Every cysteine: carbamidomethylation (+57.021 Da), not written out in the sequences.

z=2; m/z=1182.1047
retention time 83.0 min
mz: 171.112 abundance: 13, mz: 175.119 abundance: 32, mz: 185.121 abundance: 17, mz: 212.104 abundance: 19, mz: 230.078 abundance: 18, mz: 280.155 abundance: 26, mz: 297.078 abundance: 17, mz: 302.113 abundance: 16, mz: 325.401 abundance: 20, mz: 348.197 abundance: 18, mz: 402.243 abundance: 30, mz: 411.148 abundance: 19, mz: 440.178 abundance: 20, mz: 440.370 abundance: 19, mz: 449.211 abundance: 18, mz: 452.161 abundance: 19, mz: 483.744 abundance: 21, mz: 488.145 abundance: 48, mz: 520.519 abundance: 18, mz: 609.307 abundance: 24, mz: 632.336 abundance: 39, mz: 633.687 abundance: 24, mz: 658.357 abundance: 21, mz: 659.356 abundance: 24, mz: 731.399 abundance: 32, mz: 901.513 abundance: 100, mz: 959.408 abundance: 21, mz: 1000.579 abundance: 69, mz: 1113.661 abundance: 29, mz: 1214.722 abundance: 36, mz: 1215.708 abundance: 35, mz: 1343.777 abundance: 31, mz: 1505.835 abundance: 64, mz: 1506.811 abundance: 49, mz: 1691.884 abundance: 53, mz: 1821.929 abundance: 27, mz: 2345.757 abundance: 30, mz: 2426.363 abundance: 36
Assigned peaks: [(171.11, "internal-LG"), (175.12, "y1"), (402.24, "y3"), (632.34, "y5"), (731.40, "y6"), (901.51, "y8"), (1000.58, "y9"), (1113.66, "y10"), (1214.72, "y11"), (1505.84, "y13"), (1691.88, "y15")]
First choice: ATLGEAEGEYQTIVGLVTEVQR
Confidence: 0.90
Chemical formula: C102H167N27O37 | Monoisotopic mass: 2362.2016 Da | Precursor mass error: -2.9 ppm | Explained intensity: 43% | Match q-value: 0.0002 | Source protein: F-actin cross-linking protein (RRG08_054360, A0AAE1B499) | Residues: 608-629 | Taxon: Elysia crispata | Precursor neutral mass: 2362.195 Da | Stretches of unproven order: A1-E7, G8-E9, Y10-Q11, G15-L16, T18-E19, V20-Q21

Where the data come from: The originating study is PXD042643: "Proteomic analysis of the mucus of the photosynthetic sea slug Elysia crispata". The analysed material came from Elysia crispata. Mucus extracted in Tris/urea/SDS buffer, reduced, alkylated, acetone-precipitated; SDS-PAGE, in-gel trypsin digestion; nanoLC (EASY-Spray C18, 120 min gradient) on Q Exactive Orbitrap MS/MS. Experimental condition: material: mucus; time: adult. Cleavage enzyme: trypsin. Instrument = Q Exactive; fragmentation = HCD.